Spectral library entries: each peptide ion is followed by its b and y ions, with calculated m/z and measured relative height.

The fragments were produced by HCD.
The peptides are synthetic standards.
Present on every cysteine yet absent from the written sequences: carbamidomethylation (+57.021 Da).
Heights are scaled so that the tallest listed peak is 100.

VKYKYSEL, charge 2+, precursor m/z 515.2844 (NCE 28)
132.102 16 y1
228.171 23 b2
261.145 3 y2
348.177 3 y3
391.234 5 b3
449.737 12 b7++
465.750 53 y7++
511.240 8 y4
519.329 3 b4
639.335 11 y5
682.392 3 b5
769.424 3 b6
802.398 100 y6
898.467 12 b7
930.493 13 y7

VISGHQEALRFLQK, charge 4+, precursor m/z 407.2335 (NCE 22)
147.113 1 y1
213.160 5 b2
423.907 8 y10+++
438.277 1 y7++
442.914 4 y11+++
471.925 100 y12+++
502.798 1 y8++
509.619 31 y13+++
566.827 3 y9++
635.357 2 y10++
663.867 3 y11++
707.383 4 y12++

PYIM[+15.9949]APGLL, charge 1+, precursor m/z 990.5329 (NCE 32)
245.186 5 y2
261.123 81 b2
302.207 2 y3
374.207 52 b3
399.260 79 y4
470.297 25 y5
521.243 100 b4
592.280 75 b5
617.333 4 y6
689.333 4 b6
746.354 7 b7
859.438 10 b8

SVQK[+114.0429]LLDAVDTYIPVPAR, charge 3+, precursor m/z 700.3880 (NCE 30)
175.119 2 y1
187.108 3 b2
270.169 8 y5++
315.166 2 b3
326.711 2 y6++
343.209 11 y3
442.277 2 y4
534.806 1 b9++
539.330 100 y5
557.304 2 b4
592.320 1 b10++
642.843 5 b11++
652.414 16 y6
670.388 3 b5
783.472 4 b6
815.477 6 y7
898.499 2 b7
916.525 4 y8
969.536 4 b8
1031.552 7 y9
1068.605 3 b9
1183.632 1 b10
1284.679 3 b11
1447.743 2 b12

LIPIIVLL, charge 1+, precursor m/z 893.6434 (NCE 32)
227.175 10 b2
245.186 6 y2
324.228 100 b3
437.312 31 b4
457.338 1 y4
550.396 14 b5
649.465 21 b6
667.475 7 y6
762.549 2 b7

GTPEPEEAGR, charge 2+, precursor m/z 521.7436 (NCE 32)
159.076 5 b2
232.140 1 y2
303.178 3 y3
329.661 32 y6++
385.172 2 b4
432.220 5 y4
442.709 35 y8++
561.263 3 y5
658.315 100 y6
787.358 6 y7
884.411 16 y8

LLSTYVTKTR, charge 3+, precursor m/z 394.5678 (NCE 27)
175.119 5 y1
227.175 13 b2
253.158 2 y4++
276.167 7 y2
302.692 5 y5++
384.224 35 y6++
404.262 10 y3
434.748 23 y7++
478.264 100 y8++
505.309 58 y4
534.806 28 y9++
604.378 44 y5
767.441 33 y6
868.489 7 y7
955.521 4 y8

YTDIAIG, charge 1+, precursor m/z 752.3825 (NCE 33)
189.123 6 y2
260.160 2 y3
265.118 21 b2
380.145 100 b3
493.229 16 b4
564.266 25 b5
677.350 3 b6

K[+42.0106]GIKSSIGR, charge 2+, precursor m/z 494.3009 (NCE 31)
175.119 12 y1
228.134 55 b2
232.140 8 y2
324.195 9 y6++
341.218 46 b3
345.224 4 y3
380.737 6 y7++
409.248 18 y8++
432.257 19 y4
469.313 1 b4
519.289 100 y5
556.345 5 b5
643.377 4 b6
647.383 85 y6
756.461 4 b7
760.468 25 y7
813.483 4 b8
817.489 44 y8